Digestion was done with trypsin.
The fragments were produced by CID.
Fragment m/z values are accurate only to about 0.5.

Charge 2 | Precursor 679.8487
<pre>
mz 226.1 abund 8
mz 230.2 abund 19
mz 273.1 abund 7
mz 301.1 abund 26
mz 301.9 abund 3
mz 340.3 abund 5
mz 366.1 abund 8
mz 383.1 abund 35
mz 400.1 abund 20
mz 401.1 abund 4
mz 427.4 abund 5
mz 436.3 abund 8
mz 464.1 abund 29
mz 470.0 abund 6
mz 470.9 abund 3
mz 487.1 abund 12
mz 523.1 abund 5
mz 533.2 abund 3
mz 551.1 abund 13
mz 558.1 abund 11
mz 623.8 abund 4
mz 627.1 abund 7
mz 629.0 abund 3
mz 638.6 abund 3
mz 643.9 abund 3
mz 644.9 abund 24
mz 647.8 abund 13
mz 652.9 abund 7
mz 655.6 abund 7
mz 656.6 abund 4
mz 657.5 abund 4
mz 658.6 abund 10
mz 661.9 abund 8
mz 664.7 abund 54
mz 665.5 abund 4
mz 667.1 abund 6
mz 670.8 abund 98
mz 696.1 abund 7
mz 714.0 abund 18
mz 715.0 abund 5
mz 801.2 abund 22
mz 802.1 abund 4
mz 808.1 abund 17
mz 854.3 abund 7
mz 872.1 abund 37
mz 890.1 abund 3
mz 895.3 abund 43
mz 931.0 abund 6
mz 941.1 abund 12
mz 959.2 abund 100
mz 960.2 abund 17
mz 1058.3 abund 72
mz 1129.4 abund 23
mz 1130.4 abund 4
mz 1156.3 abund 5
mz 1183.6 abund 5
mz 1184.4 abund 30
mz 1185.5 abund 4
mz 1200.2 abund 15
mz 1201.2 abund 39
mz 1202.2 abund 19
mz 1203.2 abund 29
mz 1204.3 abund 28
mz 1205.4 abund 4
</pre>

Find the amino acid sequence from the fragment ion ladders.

Precursor m/z 679.8487 at 2+ works out to 1357.683 Da neutral mass.

With water plus a proton (19.018) as the starting point, the y ladder from the C-terminus reads:
y? 400.1: +381.1 = an open gap
y? 487.1: +87.0 = S
y? 558.1: +71.0 = A
y? 808.1: +250.0 = possibly H + L/I, or S + Y
y? 895.3: +87.2 = S
y? 1058.3: +163.0 = Y
Taking the last y ion from MH+ leaves 300.4 = A with the terminal +229.16

b ladder, starting at 1.007 for a proton, read from the N-terminus:
b1 301.1: +300.1 = A with the terminal +229.16
b2 464.1: +163.0 = Y
b3 551.1: +87.0 = S
b4 714.0: +162.9 = Y
b5 801.2: +87.2 = S
b6 872.1: +70.9 = A
b7 959.2: +87.1 = S
b9 1184.4: +225.2 = possibly P + Q
From the final b ion to the full peptide (MH+, water subtracted): 156.3 = R

Result: (tmt)-AYSYSAS(225.2 Da)R, incomplete where a mass is shown.

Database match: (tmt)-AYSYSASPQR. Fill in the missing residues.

225.2 Da is PQ, whose residues add up to 225.111.
The peptide's calculated mass is 1357.683 Da.

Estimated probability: 99%
Fragment assignments:
| m/z | ion |
|---|---|
| 959.2 | b7 |
| 670.8 | parent-H2O^2 |
| 1058.3 | y9 |
| 895.3 | y8 |
| 872.1 | b6 |
| 383.1 | y3-NH3 |
| 1184.4 | b9 |
| 464.1 | b2 |
| 301.1 | b1 |
| 801.2 | b5 |
| 400.1 | y3 |
| 714.0 | b4 |
| 808.1 | y7 |
| 960.2 | b7 isotope |
| 551.1 | b3 |
| 941.1 | b7-H2O |
| 487.1 | y4 |
| 558.1 | y5 |
| 436.3 | a2 |
| 273.1 | a1 |
| 627.1 | y6-H2O |
| 696.1 | b4-H2O |
| 854.3 | b6-H2O |
| 470.0 | y4-NH3 |
| 1156.3 | a9 |
| 715.0 | b4 isotope |
| 523.1 | a3 |
| 1185.5 | b9 isotope |
| 401.1 | y3 isotope |
| 802.1 | b5 isotope |
| 533.2 | b3-H2O |